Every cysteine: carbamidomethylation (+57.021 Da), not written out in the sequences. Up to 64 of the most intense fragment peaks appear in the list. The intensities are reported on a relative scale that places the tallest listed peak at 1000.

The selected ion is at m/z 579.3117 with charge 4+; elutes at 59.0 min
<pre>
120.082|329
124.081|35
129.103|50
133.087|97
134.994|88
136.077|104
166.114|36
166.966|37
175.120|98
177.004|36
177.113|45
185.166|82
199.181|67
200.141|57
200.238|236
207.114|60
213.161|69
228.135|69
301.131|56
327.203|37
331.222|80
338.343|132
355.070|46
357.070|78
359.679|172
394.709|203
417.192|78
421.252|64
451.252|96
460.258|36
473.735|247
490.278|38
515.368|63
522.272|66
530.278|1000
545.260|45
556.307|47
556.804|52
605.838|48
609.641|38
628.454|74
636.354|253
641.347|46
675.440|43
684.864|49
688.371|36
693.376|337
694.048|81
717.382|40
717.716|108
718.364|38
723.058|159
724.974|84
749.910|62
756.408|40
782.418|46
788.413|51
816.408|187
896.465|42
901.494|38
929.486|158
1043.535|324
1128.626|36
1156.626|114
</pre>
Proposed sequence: FSVRYYLNLVLIDEEERR
Certainty: very strong
Modifications: none | Molecular formula: C105H164N28O31 | Precursor mass error: +2.6 ppm | Bond coverage: 13 of 17 | Organism: Homo sapiens
Peaks accounted for: y1+ 175.120, y2+ 331.222, y2++ 166.114, y5++ 359.679, y6++ 417.192, y7++ 473.735, y8++ 530.278, y10++ 636.354, y11++ 693.376, y16+++ 694.048, y17+++ 723.058, b4+ 490.278, b6+ 816.408, b7+ 929.486, b8+ 1043.535, b8++ 522.272, b9+ 1156.626, y11-NH3++ 684.864, a2+ 207.114, a6+ 788.413, a7+ 901.494, a9+ 1128.626, int(LV-CO) 185.166, int(LN-CO) 200.141, int(LV) 213.161, int(LN) 228.135, int(NLV) 327.203, Imm-F 120.082, Imm-Y 136.077

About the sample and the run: Origin (species): Homo sapiens. Peptides were generated by digestion with trypsin. Which fragmentation method? HCD.